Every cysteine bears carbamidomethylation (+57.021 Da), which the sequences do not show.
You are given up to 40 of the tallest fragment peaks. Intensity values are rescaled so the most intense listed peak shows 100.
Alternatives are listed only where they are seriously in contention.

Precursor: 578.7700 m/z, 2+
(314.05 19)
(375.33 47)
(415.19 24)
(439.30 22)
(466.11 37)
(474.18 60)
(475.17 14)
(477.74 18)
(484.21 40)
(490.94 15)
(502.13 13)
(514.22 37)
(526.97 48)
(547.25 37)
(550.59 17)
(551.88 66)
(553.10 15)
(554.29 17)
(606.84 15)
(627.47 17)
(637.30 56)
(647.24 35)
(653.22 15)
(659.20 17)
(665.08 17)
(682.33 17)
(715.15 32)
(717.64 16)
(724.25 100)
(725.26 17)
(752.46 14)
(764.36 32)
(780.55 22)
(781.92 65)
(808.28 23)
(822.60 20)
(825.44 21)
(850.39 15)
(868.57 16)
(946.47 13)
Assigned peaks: y3 375.33 | y4 474.18 | y5 637.30 | y6 724.25 | y7 825.44 | y9++ 514.22 | y7-NH3 808.28 | b3-H2O 314.05 | b4-H2O 415.19 | b5-H2O 502.13 | b6-H2O 665.08 | y4 M+1 475.17 | y6 M+1 725.26
Best hit: ESDTSYVS[Formyl]LK (90%)
Modifications: formylation on S8
Calculated monoisotopic mass: 1155.5295 Da
Precursor error: -3.5 ppm
Intensity explained: 39%
Cleavages seen: 6 of 9
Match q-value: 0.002
Protein: C-reactive protein (CRP, P02741)
Protein positions: 32-41
Stretches of unproven order: S2-D3, S8-K10

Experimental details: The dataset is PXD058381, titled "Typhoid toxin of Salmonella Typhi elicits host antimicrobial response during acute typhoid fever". The biological source of the sample is Homo sapiens. Conditions of this sample: material: blood plasma, immunodepleted of 14 abundant proteins. The protease used was trypsin. Instrument used: LTQ Orbitrap Elite. Fragmentation used: CID. Fragment masses are of low resolution, good to about 0.5 m/z.